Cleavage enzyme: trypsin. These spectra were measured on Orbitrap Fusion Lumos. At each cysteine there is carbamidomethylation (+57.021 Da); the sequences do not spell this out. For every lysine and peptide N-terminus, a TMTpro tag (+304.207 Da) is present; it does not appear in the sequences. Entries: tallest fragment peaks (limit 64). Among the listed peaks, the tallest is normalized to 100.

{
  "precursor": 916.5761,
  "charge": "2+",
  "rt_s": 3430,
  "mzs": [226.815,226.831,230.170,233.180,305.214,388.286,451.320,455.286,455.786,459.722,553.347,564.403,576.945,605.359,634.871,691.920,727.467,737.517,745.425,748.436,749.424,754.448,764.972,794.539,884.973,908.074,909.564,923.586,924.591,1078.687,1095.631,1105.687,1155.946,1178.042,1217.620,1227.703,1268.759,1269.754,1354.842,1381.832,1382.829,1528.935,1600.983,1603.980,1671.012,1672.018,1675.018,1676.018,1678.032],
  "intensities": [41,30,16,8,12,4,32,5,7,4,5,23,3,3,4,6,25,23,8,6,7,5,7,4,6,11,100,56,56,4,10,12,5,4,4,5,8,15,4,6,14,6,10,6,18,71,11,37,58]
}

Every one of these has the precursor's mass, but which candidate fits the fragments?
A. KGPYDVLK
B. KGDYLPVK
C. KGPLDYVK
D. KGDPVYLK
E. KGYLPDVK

Answer: D

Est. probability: 0.99
Interpreted peaks: intact tag = 305.214; y1 = 451.320; b5(2+) = 553.347; y2 = 564.403; b6(2+) = 634.871; y3 = 727.467; b1 = 737.517; b2 = 794.539; b3 = 909.564; y5 = 923.586; y5 isotope = 924.591; y7 = 1095.631; b5 = 1105.687; b6 = 1268.759; b7 = 1381.832